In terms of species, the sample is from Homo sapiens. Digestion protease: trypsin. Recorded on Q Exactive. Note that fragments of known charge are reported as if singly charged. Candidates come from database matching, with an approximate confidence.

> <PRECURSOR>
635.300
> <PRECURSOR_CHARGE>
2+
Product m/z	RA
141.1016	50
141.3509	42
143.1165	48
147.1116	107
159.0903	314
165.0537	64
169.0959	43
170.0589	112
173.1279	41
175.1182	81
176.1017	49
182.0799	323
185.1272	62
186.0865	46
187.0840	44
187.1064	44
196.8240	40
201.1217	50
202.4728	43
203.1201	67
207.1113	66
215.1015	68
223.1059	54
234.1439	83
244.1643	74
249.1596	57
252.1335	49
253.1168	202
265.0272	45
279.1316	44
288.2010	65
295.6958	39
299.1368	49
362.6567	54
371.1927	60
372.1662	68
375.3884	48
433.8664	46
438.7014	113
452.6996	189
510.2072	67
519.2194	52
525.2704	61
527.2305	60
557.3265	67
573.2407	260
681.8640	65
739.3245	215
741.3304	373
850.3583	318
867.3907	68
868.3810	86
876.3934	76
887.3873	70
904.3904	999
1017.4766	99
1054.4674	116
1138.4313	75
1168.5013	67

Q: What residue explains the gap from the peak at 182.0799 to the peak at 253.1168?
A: Here the gap is 71.0369, a match for alanine (A) with its residue mass of 71.0371.

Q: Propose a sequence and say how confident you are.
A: {"AYHNSPAYLAY": "confident, 99%"}

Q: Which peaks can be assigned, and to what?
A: {"141.1016": "internal PA-CO", "169.0959": "internal PA", "182.0799": "y1", "185.1272": "internal LA", "207.1113": "a2", "253.1168": "y2", "299.1368": "internal NSP", "362.6567": "b7-NH3(2+)", "372.1662": "b3", "452.6996": "b8(2+)", "573.2407": "b5", "741.3304": "b7", "876.3934": "a8", "904.3904": "b8", "1017.4766": "b9"}

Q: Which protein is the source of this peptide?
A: SWI/SNF-related matrix-associated actin-dependent regulator of chromatin subfamily E member 1 (SMARCE1, Q969G3), residues 132 to 142.

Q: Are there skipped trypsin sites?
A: None.

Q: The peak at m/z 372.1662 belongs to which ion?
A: Assignment for m/z 372.1662: b3, i.e. the first 3 residues (AYH), charge 1+.

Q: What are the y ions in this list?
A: y1 and y2.